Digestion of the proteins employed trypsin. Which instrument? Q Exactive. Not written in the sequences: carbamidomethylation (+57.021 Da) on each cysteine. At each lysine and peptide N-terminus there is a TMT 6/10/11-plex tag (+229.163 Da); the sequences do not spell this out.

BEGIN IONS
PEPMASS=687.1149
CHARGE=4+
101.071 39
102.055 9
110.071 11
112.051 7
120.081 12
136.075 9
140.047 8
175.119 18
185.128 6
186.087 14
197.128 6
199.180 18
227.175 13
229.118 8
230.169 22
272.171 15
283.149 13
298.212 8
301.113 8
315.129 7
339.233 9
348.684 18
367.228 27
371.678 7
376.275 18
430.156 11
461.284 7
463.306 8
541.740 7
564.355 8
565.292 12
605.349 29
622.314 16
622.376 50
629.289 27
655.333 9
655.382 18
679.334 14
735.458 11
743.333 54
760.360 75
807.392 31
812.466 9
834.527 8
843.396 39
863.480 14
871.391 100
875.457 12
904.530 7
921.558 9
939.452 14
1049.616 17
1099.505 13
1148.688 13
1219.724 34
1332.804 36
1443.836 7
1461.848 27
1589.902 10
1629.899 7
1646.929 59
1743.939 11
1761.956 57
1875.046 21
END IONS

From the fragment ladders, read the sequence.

From precursor m/z 687.1149 and charge 4+, the neutral mass comes to 2744.430 Da.

y series from the C-terminal end, starting value H2O + H+ (19.018):
y1 175.119: +156.101 = R
y2 272.171: +97.052 = P
y? 622.376: +350.205 = a gap that this step does not resolve
y? 735.458: +113.082 = L/I
y? 834.527: +99.069 = V
y? 921.558: +87.031 = S
y? 1049.616: +128.058 = Q
y? 1148.688: +99.072 = V
y? 1219.724: +71.036 = A
y? 1332.804: +113.080 = L/I
y? 1461.848: +129.044 = E
y? 1589.902: +128.054 = Q
y? 1646.929: +57.027 = G
y? 1761.956: +115.027 = D
y? 1875.046: +113.090 = L/I
How far from the last y ion to MH+? 870.39 = a gap that this step does not resolve

With a proton (1.007) as the starting point, the b ladder from the N-terminus reads:
b1 367.228: +366.221 = H with the terminal +229.16
b3 629.289: +262.061 = a gap that could be D + M(+15.99), or M + M
b? 743.333: +114.044 = tentatively N, or G + G
b? 871.391: +128.058 = Q
b? 1099.505: +228.114 = a gap that could be D + L/I, or E + V

So far the sequence reads H[262.061][114.044]QLDGQELAVQSVL[350.205]PR, with masses in place of the unread parts. L = Leu or Ile.

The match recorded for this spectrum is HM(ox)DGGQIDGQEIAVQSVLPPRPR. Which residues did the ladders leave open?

M(ox)D weighs 262.062, for the gap of 262.061.
GG weighs 114.043, for the gap of 114.044.
PPR weighs 350.207, for the gap of 350.205.
The peptide's calculated mass is 2744.423 Da.

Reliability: 99%
Ion assignments: {"y(1)": 175.12, "y(2)": 272.17, "y(5)": 622.38, "y(6)": 735.46, "y(7)": 834.53, "y(8)": 921.56, "y(8)(2+)": 461.28, "y(9)": 1049.62, "y(10)": 1148.69, "y(11)": 1219.72, "y(12)": 1332.80, "y(13)": 1461.85, "y(14)": 1589.90, "y(15)": 1646.93, "y(16)": 1761.96, "y(17)": 1875.05, "b(1)": 367.23, "b(3)": 629.29, "b(5)": 743.33, "b(6)": 871.39, "b(8)": 1099.51, "y(5)-NH3": 605.35, "y(8)-NH3": 904.53, "y(13)-H2O": 1443.84, "y(15)-NH3": 1629.90, "y(16)-H2O": 1743.94, "b(3)-CH4SO": 565.29, "b(4)-CH4SO": 622.31, "b(5)-CH4SO": 679.33, "b(6)-CH4SO": 807.39, "b(8)-NH3(2+)": 541.74, "a(1)": 339.23, "a(6)": 843.40, "internal-IA": 185.13, "internal-GQ": 186.09, "internal-ID": 229.12, "internal-DGQ": 301.11, "internal-GQE": 315.13, "internal-DGQE": 430.16, "imm. Q": 101.07, "imm. E": 102.06, "imm. H": 110.07, "intact tag": 230.17}